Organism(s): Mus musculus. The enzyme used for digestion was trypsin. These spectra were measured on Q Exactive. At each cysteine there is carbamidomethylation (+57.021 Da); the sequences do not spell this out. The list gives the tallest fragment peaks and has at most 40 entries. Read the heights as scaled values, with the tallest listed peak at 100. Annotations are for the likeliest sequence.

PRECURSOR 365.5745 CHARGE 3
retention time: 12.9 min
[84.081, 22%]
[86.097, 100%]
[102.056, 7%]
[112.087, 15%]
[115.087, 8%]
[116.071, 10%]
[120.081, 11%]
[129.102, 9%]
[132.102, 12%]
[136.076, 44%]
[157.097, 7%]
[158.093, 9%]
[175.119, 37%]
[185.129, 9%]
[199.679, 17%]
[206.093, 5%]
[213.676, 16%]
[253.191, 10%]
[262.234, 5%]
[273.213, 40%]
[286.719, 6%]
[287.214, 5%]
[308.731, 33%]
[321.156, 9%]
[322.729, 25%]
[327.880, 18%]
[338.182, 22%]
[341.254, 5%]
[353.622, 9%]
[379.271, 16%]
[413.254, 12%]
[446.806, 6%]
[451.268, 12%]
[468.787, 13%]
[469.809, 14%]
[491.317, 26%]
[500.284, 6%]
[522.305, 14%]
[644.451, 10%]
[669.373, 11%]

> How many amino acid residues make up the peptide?
Residues: 8.

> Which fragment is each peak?
175.119 is y1, 338.182 is y2, 451.268 is y3, 522.305 is y4, 669.373 is y5, 413.254 is y6^2, 491.317 is y7^2, 327.880 is y7^3, 213.676 is b3^2, 644.451 is b5, 322.729 is b5^2, 379.271 is b6^2, 158.093 is y1-NH3, 321.156 is y2-NH3, 253.191 is b2-NH3, 185.129 is internal AI, 86.097 is imm L/I, 112.087 is imm R-NH3, 120.081 is imm F, 136.076 is imm Y

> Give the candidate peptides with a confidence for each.
IK[Dimethyl]K[Dimethyl]FAIYR
Match probability: 90%